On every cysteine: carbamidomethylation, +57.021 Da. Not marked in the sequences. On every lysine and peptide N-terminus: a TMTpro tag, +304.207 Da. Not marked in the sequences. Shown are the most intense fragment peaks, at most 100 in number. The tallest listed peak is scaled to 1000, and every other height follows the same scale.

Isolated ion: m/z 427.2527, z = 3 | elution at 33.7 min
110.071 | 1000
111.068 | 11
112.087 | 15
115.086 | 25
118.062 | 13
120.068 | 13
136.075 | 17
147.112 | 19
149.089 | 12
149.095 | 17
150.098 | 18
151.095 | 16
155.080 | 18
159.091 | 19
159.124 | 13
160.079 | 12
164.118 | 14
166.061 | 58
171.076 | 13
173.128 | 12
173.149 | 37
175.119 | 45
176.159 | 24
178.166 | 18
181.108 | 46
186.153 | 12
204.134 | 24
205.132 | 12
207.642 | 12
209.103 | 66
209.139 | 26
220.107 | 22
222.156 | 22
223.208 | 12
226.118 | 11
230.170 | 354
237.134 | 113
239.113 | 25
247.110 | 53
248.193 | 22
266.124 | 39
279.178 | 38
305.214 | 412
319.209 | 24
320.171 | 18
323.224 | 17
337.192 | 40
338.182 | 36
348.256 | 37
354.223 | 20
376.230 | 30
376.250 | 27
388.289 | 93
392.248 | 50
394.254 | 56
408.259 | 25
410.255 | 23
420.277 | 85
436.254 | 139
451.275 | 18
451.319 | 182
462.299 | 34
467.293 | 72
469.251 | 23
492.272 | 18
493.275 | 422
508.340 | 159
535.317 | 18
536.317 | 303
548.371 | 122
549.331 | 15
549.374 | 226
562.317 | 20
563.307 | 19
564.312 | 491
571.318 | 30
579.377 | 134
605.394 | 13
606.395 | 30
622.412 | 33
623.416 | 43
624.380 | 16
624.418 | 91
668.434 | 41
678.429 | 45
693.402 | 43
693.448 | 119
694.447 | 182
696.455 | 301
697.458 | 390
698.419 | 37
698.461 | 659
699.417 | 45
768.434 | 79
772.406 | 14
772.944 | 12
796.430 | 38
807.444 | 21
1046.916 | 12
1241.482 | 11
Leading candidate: MGAHAGK
Estimated probability: 98%
Monoisotopic mass: 1278.7364 Da; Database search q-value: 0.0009; Source protein: Pre-mRNA-splicing factor RBM22 (Rbm22, Q8BHS3); Neutral mass: 1278.736 Da
Fragment ions: y1 451.319 | y2 508.340 | y3 579.377 | b1 436.254 | b2 493.275 | b3 564.312 | b5 772.406 | a1 408.259 | a3 536.317 | int. GAH 266.124 | imm H 110.071 | tag ion 305.214

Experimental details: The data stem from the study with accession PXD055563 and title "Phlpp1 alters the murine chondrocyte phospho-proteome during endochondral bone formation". The analysed material came from Mus musculus. The sample: material: chondrocytes; extract: total protein (unenriched); fraction: 12. Proteolytic enzyme: trypsin. Tandem mass spectra were obtained on Orbitrap Fusion Lumos.